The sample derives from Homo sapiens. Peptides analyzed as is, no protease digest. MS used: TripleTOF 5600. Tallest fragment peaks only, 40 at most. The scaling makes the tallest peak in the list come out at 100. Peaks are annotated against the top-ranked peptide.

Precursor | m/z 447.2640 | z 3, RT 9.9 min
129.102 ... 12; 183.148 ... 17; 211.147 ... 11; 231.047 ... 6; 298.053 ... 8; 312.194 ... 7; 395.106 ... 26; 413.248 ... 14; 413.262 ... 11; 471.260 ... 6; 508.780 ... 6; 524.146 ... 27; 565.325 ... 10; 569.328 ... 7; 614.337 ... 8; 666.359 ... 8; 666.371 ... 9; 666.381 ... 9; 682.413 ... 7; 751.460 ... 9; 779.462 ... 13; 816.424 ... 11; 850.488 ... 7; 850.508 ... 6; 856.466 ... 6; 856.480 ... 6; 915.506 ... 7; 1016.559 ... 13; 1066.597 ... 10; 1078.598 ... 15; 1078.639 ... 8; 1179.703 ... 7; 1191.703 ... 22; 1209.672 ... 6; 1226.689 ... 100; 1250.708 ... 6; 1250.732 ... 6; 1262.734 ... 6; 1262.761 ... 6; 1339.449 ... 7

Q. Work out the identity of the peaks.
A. 816.424 y8, 915.506 y9 +V, 1016.559 y10 +T, 508.780 y10^2, 565.325 y11^2 +I, 1226.689 y12 +P, 211.147 b2 +IP, 1179.703 b11, 1250.732 b12 +A, 1209.672 y12-NH3, 183.148 a2, 312.194 PIT internal

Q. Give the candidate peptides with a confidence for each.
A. IPITVKDRAGQAA
Conf.: firm, 99%
Also possible: none in contention

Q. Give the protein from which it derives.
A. Desmocollin-3 (DSC3, Q14574), residues 648 to 660.

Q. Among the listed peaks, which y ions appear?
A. y8, y9, y10, y11 and y12.

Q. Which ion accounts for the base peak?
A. The ion y12 accounts for m/z 1226.689: the last 12 residues (PITVKDRAGQAA), charge 1+.